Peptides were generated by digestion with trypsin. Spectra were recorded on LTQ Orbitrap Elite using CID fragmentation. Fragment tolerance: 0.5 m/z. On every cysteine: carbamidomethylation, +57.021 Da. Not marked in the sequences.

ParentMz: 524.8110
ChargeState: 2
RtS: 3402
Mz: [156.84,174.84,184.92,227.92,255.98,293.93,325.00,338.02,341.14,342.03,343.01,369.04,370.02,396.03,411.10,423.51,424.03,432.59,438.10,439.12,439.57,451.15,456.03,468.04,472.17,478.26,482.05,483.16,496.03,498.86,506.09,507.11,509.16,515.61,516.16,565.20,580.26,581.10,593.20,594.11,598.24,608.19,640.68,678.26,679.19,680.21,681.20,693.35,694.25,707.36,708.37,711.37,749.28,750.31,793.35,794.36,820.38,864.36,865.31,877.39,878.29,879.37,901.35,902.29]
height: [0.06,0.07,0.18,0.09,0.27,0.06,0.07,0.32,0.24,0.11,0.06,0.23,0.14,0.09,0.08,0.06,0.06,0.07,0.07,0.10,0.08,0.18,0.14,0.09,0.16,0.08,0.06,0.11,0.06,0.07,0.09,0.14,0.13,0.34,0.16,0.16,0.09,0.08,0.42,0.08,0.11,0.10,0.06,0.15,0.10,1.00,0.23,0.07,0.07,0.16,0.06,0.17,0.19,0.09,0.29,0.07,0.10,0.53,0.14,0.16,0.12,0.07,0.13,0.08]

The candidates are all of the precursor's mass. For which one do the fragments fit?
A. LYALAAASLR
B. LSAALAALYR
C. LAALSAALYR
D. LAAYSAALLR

Option C: LAALSAALYR. Matched b and y ions per candidate: 2 for A, 9 for B, 16 for C and 9 for D.

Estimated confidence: 0.99
Interpreted peaks:
mz,ion
174.84,y1
338.02,y2
451.15,y3
593.20,y5
680.21,y6
793.35,y7
864.36,y8
432.59,y8^2
184.92,b2
255.98,b3
369.04,b4
456.03,b5
598.24,b7
711.37,b8
438.10,b5-18
509.16,b6-18
580.26,b7-18
693.35,b8-18
694.25,b8-17
341.14,a4
515.61,p-18^2
594.11,y5 iso1
681.20,y6 iso1
794.36,y7 iso1
865.31,y8 iso1